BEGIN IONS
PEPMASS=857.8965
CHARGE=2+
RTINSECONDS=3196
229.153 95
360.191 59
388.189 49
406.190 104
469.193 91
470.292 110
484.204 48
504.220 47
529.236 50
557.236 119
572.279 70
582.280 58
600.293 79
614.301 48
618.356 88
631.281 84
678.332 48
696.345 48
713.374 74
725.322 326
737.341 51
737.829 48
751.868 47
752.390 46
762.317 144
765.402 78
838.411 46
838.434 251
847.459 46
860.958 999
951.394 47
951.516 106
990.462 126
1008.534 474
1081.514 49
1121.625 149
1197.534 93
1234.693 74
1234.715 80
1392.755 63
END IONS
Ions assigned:
b7+ 725.322
y8+ 990.462
b5+ 557.236
y2+ 229.153
y3+ 360.191
a5+ 529.236
Candidates:
  VMDPNPAPNQYQMPL, likely
Precursor neutral mass: 1713.778 Da

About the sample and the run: The sample: organism: Macaca fascicularis; material: sperm. The proteins underwent trypsin digestion. Which instrument? timsTOF Pro.